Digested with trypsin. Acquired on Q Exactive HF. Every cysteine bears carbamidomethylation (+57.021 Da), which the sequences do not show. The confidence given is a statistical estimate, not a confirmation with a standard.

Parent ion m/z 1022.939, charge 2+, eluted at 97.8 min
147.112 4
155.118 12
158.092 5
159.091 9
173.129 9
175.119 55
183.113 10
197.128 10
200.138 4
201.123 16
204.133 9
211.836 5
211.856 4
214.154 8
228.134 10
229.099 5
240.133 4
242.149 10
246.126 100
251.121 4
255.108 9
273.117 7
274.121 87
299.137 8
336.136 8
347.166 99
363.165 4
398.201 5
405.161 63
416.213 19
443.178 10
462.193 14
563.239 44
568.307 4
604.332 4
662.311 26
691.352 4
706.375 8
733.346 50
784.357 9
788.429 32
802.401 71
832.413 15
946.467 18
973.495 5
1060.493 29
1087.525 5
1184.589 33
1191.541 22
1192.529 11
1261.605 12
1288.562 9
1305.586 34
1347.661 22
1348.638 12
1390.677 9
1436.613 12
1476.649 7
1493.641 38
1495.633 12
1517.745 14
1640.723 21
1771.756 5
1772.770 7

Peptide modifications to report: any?
No, nothing to report.

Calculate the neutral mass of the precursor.
The expression (m/z − 1.00728) × 2 evaluates to 2043.863 Da.

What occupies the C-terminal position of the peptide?
R (arginine).

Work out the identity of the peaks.
y1: 175.119
y3: 347.166
y4: 462.193
y5: 563.239
y6: 662.311
y7: 733.346
y8: 832.413
y10: 1060.493
y11: 1191.541
y12: 1305.586
y13: 1436.613
y14: 1493.641
y15: 1640.723
y16: 1771.756
b2: 274.121
b3: 405.161
y1-NH3: 158.092
y2-NH3: 273.117
y12-NH3: 1288.562
a2: 246.126
internal-VT-CO: 173.129
internal-VT-H2O: 183.113
internal-VT: 201.123
internal-MFG: 336.136
y16 M+1: 1772.770

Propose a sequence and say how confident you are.
1. CLMFGMNMNNVAVTDGDR - 99%